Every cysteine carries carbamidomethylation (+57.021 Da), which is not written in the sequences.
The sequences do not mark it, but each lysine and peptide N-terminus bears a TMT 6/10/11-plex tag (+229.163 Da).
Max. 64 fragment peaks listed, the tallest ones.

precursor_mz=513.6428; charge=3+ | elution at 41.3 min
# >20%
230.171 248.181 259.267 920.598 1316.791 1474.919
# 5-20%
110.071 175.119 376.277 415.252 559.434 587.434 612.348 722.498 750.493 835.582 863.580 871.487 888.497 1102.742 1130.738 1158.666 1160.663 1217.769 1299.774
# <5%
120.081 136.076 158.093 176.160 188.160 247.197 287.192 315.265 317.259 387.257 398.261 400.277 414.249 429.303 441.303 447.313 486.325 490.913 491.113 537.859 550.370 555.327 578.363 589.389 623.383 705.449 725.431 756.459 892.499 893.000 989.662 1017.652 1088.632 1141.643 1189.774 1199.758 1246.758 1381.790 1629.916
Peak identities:
ion	m/z
intact tag	230.171
b4	920.598
a6	1102.742
a2	722.498
a3	835.582
b3	863.580
b2	750.493
y6-CH4SO	612.348
a1	559.434
y1	175.119
b7	1217.769
b6	1130.738
b1	587.434
y8-CH4SO	888.497
a7	1189.774
a5	989.662
b5	1017.652
y7-CH4SO	725.431
b7-H2O	1199.758
y5-CH4SO	555.327
y1-NH3	158.093
Imm-Y	136.076
Match: KYLGPISM(ox)R
Certainty: firm
PTMs: oxidation on M8
Elemental formula: C64[13C]8H121N15[15N]2O17S
Mass error: +0.6 ppm
Explained intensity: 31%
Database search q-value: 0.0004
Organism: Bacillus subtilis
Residues whose order the peaks leave open: none

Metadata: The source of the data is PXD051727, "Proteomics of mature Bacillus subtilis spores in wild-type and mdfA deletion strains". Sample: Bacillus subtilis PY79. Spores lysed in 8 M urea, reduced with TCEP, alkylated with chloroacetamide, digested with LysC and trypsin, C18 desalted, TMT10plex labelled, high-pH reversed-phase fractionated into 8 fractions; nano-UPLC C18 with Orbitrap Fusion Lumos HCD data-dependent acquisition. Sample conditions: strain: PY79; material: mature spores; extract: high pH reversed-phase peptide fraction; fraction: 8. Protease used: trypsin.